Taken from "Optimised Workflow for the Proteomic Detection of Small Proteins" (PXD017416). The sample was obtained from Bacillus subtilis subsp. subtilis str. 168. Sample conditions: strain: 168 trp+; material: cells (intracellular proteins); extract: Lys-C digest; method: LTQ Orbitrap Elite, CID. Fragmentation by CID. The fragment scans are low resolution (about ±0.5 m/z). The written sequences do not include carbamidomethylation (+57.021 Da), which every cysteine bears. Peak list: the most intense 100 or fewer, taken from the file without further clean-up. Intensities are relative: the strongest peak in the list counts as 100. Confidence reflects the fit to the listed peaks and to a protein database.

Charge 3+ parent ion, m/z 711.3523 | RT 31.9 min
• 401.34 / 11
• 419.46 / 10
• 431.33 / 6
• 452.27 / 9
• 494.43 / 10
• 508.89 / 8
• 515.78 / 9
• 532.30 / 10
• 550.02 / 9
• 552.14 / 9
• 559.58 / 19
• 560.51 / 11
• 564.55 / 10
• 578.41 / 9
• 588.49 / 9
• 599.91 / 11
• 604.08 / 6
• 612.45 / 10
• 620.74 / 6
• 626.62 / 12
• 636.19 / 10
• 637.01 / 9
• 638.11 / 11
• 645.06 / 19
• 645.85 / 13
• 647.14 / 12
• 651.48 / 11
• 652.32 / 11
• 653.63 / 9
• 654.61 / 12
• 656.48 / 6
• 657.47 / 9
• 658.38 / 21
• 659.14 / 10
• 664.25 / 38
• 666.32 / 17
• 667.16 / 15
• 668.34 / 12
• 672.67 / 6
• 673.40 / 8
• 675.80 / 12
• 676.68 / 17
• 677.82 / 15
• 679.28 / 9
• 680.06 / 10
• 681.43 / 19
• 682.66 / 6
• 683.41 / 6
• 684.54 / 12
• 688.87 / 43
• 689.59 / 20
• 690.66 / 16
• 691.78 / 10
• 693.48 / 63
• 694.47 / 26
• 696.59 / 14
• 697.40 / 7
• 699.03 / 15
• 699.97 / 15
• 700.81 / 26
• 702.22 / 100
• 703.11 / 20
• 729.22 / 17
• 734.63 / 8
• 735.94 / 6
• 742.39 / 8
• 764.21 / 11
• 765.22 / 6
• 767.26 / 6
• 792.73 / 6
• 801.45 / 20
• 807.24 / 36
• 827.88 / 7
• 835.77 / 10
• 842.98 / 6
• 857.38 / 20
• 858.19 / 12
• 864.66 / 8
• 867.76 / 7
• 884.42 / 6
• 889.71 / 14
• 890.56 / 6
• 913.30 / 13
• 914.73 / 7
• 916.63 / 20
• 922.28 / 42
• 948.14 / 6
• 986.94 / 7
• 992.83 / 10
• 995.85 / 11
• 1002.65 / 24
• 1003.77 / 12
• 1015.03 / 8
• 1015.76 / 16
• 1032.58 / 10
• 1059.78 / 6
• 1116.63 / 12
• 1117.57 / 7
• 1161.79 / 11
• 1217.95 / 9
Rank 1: AAM(ox)ETGVARITVDPEEVAEK
Confidence: 90%
Competing matches: none found
Matched intensity: 21%; Bond coverage: 10 of 19; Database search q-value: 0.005; Protein: Bifunctional malic/malolactic enzyme (ytsJ, O34962); Precursor neutral mass: 2131.035 Da
Peak annotations: 401.34 (b(4)-H2O or y(7)++), 419.46 (b(4)), 664.25 (y(18)+++), 693.48 (y(12)++), 729.22 (y(13)++), 801.45 (y(7)), 807.24 (y(15)++), 916.63 (y(8)), 922.28 (y(17)++), 995.85 (y(18)++), 1015.76 (y(9)), 1116.63 (y(10))